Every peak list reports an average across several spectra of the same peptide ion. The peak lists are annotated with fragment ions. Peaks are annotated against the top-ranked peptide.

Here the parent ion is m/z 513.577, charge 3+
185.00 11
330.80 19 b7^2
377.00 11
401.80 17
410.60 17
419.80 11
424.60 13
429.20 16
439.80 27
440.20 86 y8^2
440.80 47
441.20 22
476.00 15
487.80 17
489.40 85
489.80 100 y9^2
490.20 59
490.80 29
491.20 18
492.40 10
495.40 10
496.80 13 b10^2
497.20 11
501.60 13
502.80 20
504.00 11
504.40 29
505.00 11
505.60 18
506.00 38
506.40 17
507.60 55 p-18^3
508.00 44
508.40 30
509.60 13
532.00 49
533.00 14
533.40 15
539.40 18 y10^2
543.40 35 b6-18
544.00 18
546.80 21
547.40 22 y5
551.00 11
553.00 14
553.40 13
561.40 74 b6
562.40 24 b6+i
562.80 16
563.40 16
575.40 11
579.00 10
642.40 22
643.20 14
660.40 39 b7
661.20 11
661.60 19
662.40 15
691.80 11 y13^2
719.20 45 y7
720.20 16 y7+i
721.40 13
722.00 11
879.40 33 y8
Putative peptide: VGGFTVVC[Carbamidomethyl]GDAEEAK - almost certain, 99%
Elemental formula: C65H103N17O24S; Order taken from the database: V1-G2, G3-T5, G9-D10, A11-K15

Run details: Sample organism: Danio rerio. Peptides were fragmented with CID. Low-resolution MS/MS; allow 0.5 m/z on fragment masses.